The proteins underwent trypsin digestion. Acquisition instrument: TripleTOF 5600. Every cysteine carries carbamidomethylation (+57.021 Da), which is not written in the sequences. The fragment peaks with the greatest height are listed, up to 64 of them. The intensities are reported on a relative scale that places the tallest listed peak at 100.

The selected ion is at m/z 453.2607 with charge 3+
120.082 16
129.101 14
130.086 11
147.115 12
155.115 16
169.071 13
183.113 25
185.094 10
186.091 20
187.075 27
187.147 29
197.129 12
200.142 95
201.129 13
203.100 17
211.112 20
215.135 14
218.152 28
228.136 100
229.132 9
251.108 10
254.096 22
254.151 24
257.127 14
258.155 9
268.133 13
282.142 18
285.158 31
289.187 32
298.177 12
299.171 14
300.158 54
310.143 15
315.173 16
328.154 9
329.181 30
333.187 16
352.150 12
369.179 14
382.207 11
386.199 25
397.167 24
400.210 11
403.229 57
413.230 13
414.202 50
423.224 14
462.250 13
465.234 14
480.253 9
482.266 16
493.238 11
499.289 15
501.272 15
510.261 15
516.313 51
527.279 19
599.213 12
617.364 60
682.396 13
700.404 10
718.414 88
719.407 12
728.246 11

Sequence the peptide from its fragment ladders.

The 3+ precursor at m/z 453.2607 corresponds to a neutral mass of 1356.760 Da.

y series (read from the C-terminus; start 19.018, water plus a proton):
y1 147.115: +128.097 = K
y2 218.152: +71.037 = A
y3 289.187: +71.035 = A
y4 403.229: +114.042 = N
y5 516.313: +113.084 = L/I
y6 617.364: +101.051 = T
y7 718.414: +101.050 = T
Intact peptide (MH+) less the final y ion: 639.35 = a stretch that the mass alone does not identify

b ions in order from the N-terminus, measured from a proton (1.007):
b2 228.136: +227.129 = a gap that fits A + R, or L/I + N, or Q + V (order open)
b3 285.158: +57.022 = G
b4 414.202: +129.044 = E
b5 527.279: +113.077 = L/I

Joining the ladders at b 527.279 and y 718.414: 113.08 = L/I

Sequence with mass gaps: (227.129 Da)GELLTTLNAAK. Each L may be isoleucine.

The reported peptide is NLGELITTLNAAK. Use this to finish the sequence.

Gap 227.129 -> NL (227.127)
Total: 1356.761 Da calculated, 1356.760 Da from the precursor.

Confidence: 99%
Peak assignments:
y1-NH3: 130.09
y1: 147.12
a2: 200.14
b2-NH3: 211.11
y2: 218.15
b2: 228.14
int NAA: 257.13
b3-NH3: 268.13
b3: 285.16
y3: 289.19
int LGE: 300.16
int TLN: 329.18
y4-NH3: 386.20
b4-NH3: 397.17
y4: 403.23
b4: 414.20
y5-NH3: 499.29
b5-NH3: 510.26
y5: 516.31
b5: 527.28
y6: 617.36
y7-H2O: 700.40
y7: 718.41